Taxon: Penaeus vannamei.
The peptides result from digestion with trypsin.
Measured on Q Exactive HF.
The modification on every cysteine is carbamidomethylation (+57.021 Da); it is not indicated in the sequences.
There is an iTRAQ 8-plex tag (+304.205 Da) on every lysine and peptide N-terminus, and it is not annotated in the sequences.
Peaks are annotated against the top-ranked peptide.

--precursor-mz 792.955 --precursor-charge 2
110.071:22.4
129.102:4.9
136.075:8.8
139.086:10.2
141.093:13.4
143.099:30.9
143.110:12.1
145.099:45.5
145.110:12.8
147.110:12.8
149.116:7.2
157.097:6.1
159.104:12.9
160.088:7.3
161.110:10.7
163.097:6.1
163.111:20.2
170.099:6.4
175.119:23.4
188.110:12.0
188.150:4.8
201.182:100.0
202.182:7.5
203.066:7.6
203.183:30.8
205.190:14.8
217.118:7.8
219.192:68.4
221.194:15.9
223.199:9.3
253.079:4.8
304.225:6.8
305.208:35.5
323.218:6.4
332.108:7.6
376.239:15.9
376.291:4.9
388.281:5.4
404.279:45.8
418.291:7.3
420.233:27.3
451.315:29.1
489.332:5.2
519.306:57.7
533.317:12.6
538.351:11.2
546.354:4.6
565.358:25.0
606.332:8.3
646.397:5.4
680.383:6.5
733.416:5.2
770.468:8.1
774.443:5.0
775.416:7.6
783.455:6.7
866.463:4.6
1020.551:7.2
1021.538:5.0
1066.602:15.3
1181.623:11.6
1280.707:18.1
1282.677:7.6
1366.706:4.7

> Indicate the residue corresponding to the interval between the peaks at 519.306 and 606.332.
For a gap of 87.026, the match is serine (S), with residue mass 87.032.

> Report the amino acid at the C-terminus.
Lysine, symbol K.

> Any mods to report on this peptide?
Yes. Reportable: deamidation on N2.

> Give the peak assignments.
y(1) = 451.315 | y(2) = 565.358 | y(3) = 680.383 | y(7) = 1066.602 | y(8) = 1181.623 | b(1) = 404.279 | b(2) = 519.306 | b(3) = 606.332 | b(7) = 1020.551 | whole tag = 305.208

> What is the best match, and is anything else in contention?
VN(deam)SLSVDNK (0.99)

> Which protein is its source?
Innexin (inx, A0A3R7SYY6), residues 14 to 22.